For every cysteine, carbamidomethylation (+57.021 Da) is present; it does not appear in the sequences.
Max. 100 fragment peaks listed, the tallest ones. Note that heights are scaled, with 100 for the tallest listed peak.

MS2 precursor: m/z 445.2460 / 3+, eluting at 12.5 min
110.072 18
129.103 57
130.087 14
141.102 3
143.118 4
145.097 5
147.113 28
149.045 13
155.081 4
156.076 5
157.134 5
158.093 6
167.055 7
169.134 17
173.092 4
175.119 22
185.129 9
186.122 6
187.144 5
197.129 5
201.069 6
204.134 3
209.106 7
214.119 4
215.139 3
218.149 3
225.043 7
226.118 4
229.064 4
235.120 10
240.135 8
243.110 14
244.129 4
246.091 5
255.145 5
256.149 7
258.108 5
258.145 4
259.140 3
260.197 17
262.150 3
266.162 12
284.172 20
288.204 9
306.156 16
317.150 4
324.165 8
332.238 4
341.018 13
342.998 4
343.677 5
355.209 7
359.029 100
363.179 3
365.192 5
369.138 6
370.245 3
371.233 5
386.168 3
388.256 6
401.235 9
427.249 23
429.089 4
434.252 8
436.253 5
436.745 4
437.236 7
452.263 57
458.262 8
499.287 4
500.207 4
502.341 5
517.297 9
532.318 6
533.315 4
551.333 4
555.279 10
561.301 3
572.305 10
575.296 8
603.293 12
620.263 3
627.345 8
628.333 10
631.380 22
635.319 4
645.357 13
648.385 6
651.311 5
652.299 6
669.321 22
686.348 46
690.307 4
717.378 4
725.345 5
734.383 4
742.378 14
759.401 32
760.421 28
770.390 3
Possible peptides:
* KDTLNNPVPAHK [99%]
Elemental formula: C58H96N18O18
Calculated monoisotopic mass: 1332.7150 Da
Error: +0.9 ppm
Intensity explained: 35%
Bonds covered: 10 of 11
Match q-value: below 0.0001
From protein: DoxX (Moth_0024, Q2RMH5)
Location: 159-170
Order not shown by the fragments: K1-D2
Fragment assignments:
mz,ion
147.113,y1+
284.172,y2+
355.209,y3+
452.263,y4+
551.333,y5+
648.385,y6+
244.129,b2+
173.092,b3++
458.262,b4+
572.305,b5+
686.348,b6+
343.677,b6++
129.103,y1-H2O+
130.087,y1-NH3+
266.162,y2-H2O+
434.252,y4-H2O+
226.118,b2-H2O+
555.279,b5-NH3+
669.321,b6-NH3+
306.156,int. PAH
110.072,imm. H
Further peaks fit a co-eluting peptide: MNQEQLK (2+, m/z 445.72): b2+ 246.091, y2+ 260.197, y3+ 388.256, y4+ 517.297, y5+ 645.357, y6+ 759.401

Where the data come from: Derived from Moorella thermoacetica ATCC 39073. Sample details: strain: ATCC 39073. Protease for the digest: trypsin. The instrument was Orbitrap Fusion Lumos, and the fragmentation method was HCD.